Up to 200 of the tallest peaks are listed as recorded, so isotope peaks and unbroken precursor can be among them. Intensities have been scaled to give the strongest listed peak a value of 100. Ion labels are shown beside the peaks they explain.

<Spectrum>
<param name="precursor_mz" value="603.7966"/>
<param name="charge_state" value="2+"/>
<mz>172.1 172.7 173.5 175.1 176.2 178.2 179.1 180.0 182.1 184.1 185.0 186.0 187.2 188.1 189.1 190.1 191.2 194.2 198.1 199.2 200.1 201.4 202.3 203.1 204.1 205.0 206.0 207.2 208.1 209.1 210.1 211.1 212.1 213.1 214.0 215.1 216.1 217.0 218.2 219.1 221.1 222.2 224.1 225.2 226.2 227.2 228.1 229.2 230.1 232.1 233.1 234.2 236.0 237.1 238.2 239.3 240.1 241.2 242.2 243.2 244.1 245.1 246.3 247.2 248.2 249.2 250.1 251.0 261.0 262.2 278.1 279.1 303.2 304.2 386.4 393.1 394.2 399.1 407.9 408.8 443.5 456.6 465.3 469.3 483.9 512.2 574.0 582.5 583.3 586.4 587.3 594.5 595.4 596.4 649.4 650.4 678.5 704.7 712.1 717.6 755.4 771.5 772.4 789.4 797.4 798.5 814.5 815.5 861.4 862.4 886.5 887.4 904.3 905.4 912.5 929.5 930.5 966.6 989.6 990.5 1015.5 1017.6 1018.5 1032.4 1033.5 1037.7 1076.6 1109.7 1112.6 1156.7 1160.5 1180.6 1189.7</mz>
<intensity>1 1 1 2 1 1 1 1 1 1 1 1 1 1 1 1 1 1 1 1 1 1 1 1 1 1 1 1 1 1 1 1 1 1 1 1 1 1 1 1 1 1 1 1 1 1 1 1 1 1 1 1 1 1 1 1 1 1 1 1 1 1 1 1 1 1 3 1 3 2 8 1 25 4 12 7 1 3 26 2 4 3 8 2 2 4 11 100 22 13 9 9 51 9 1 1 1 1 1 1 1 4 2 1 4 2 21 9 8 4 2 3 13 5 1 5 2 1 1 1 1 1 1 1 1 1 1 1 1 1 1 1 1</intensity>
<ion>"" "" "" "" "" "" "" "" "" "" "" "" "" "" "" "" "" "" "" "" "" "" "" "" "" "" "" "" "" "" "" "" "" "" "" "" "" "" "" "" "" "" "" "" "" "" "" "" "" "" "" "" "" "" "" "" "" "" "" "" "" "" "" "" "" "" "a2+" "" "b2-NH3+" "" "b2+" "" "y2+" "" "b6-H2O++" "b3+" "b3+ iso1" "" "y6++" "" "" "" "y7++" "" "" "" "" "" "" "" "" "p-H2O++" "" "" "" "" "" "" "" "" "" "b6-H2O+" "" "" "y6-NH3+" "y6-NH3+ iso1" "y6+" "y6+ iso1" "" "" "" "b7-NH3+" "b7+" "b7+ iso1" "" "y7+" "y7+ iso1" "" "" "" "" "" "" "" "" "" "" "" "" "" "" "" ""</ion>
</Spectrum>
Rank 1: NYDPQK[Carbamyl]DKR (90%)
Chemical formula: C50H79N17O18
Calculated mass: 1205.5789 Da
Explained intensity: 38%
Backbone bonds with an ion: 3 of 8
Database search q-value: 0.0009
Residues the ladder does not order: N1-Y2, P4-D7, K8-R9

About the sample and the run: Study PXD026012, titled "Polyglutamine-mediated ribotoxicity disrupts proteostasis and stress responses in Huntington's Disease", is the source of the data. Species in the dataset: Homo sapiens and Mus musculus. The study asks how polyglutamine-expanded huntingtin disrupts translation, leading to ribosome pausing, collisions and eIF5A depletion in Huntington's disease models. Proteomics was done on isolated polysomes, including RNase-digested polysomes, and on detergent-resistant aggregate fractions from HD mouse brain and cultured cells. Sample conditions: method: CID, ion trap MS/MS peak list (MaxQuant). Protease: trypsin. Expect fragment mass errors of up to 0.5 m/z.